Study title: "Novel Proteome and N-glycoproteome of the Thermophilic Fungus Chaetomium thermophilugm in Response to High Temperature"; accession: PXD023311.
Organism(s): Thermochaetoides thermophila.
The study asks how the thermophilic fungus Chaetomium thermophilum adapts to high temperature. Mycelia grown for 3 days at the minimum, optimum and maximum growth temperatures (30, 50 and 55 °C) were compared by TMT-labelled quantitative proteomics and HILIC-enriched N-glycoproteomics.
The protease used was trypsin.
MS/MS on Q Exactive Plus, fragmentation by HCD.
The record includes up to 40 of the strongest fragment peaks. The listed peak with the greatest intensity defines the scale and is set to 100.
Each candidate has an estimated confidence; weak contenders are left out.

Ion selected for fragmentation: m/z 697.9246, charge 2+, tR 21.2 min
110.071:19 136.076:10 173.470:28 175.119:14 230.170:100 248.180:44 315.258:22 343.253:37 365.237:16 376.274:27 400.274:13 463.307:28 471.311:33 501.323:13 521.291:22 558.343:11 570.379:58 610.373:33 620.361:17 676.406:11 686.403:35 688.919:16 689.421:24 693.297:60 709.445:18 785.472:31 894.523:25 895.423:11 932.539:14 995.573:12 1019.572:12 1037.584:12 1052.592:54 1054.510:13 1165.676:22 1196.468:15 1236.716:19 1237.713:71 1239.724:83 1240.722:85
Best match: [TMT6plex]-LGTGQVFSK[TMT6plex]
Chance of being right: 99%
Monoisotopic mass: 1393.8335 Da
Precursor mass error: +0.8 ppm
Bond coverage: 8 of 8
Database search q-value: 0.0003
Species: Chaetomium thermophilum
What each peak is:
intact tag	230.170
a1	315.258
b1	343.253
y1	376.274
b2	400.274
y2	463.307
b3	501.323
b4	558.343
y3	610.373
b5	686.403
precursor-18(2+)	688.919
precursor-18(2+) iso1	689.421
y4	709.445
b6	785.472
y6	894.523
b7	932.539
y7	995.573
b8	1019.572
y8	1052.592